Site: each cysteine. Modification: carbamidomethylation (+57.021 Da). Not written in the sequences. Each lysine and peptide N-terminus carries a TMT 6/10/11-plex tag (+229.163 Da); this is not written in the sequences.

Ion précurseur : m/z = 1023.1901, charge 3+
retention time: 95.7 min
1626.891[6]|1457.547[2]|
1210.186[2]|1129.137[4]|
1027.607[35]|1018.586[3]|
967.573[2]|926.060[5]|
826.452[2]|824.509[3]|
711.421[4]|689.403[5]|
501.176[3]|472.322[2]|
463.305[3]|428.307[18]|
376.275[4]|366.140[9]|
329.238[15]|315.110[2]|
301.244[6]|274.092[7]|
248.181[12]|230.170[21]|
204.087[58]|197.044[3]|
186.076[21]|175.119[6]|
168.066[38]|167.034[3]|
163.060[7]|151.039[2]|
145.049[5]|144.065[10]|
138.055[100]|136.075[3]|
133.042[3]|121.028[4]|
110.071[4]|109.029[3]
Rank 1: VVPEGILVNQTLAIR plus an N-glycan near 1216 Da; its composition is open - 0.90
Neutral mass: 3066.548 Da
Ion assignments:
HexNAc fragment oxonium: 138.055
HexNAc fragment oxonium: 144.065
HexNAc-2H2O oxonium: 168.066
y1: 175.119
HexNAc-H2O oxonium: 186.076
HexNAc oxonium: 204.087
cleaved tag: 230.170
a1: 301.244
b1: 329.238
HexHexNAc oxonium: 366.140
b2: 428.307
y4: 472.322
b5: 711.421
b6: 824.509
Y0^2+: 926.060
Y2^2+: 1129.137

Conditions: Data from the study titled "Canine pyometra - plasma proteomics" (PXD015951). Material from Canis lupus familiaris was analysed. Sample conditions: material: blood plasma. The protein sample was treated with trypsin for digestion. Which instrument? Q Exactive Plus.